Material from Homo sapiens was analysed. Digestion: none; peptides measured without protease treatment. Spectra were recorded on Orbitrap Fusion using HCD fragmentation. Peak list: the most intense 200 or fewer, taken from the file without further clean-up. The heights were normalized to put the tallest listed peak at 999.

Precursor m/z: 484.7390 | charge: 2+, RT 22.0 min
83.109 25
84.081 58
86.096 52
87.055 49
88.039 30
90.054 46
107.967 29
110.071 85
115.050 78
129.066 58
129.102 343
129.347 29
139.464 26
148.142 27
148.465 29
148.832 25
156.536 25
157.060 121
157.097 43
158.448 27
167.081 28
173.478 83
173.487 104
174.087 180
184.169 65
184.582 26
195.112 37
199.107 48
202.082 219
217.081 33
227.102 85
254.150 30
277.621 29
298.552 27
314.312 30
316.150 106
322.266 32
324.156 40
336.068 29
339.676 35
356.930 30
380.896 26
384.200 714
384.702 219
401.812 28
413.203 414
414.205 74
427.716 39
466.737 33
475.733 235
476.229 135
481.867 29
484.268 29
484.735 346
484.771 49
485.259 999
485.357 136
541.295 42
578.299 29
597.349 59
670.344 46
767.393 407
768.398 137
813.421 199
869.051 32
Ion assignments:
* 384.200 = y7 2+
* 413.203 = y4
* 767.393 = y7
* 484.735 = precursor 2+
* 475.733 = precursor-H2O 2+
* 202.082 = b2
* 384.702 = y7 2+ M+1
* 174.087 = a2
* 768.398 = y7 M+1
* 476.229 = precursor-NH3 2+
* 316.150 = y3
* 227.102 = internal PE
* 414.205 = y4 M+1
* 84.081 = immonium K-NH3
* 87.055 = a1
* 199.107 = internal PE-CO
* 670.344 = y6
* 90.054 = y1
* 541.295 = y5
* 324.156 = internal PPE
* 427.716 = y8 2+
* 195.112 = internal PP
Leading candidate: NSPEKPPEA 99%
PTMs: none
Formula: C41H65N11O16
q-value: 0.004
Organism: Homo sapiens
Precursor neutral mass: 967.463 Da
Order not fixed by the main ion series: P7-E8